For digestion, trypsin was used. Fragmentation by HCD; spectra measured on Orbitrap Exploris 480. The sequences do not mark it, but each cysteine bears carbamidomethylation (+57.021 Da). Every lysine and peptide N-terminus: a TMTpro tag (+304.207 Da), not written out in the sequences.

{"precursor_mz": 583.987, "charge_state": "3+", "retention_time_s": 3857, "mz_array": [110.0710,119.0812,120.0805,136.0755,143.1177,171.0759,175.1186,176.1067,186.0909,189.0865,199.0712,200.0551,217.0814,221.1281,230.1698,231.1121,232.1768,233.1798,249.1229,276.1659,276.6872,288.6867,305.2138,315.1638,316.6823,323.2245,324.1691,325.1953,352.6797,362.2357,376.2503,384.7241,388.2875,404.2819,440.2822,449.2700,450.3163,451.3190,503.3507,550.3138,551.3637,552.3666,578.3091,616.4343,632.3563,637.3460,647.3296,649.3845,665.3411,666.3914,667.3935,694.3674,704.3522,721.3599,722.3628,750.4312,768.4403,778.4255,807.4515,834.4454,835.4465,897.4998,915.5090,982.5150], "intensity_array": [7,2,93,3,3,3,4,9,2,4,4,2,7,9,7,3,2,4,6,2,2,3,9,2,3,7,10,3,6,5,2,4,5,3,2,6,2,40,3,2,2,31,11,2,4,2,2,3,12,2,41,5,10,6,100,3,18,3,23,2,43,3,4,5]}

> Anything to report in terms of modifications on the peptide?
Yes, list deamidation on N9.

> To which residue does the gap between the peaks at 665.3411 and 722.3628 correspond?
For a gap of 57.0217, the match is glycine (G), with residue mass 57.0215.

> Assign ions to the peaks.
722.3628 is b5, 120.0805 is immonium F, 835.4465 is b6, 667.3935 is y3, 451.3190 is y1, 552.3666 is y2, 807.4515 is a6, 768.4403 is y4, 665.3411 is b4, 578.3091 is b3, 704.3522 is b5-H2O, 305.2138 is tag ion, 221.1281 is int(FT-CO), 217.0814 is int(SE), 249.1229 is int(FT), 449.2700 is b2, 982.5150 is b7, 694.3674 is a5, 362.2357 is b1, 915.5090 is y5, 199.0712 is int(SE-H2O), 384.7241 is y4++, 189.0865 is int(SE-CO), 897.4998 is y5-H2O, 750.4312 is y4-H2O, 325.1953 is y3-H2O++, 649.3845 is y3-H2O, 231.1121 is int(FT-H2O), 276.6872 is y2++, 647.3296 is b4-H2O, 550.3138 is a3, 637.3460 is a4

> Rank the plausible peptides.
GSESGIFTN(deam)TK, probability 0.99

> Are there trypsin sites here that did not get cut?
Missed cleavages: none.

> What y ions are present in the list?
y1, y2, y3, y4 and y5.

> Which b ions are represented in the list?
b1, b2, b3, b4, b5, b6 and b7.

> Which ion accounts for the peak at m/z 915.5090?
The ion y5 accounts for m/z 915.5090: the last 5 residues (FTNTK), charge 1+.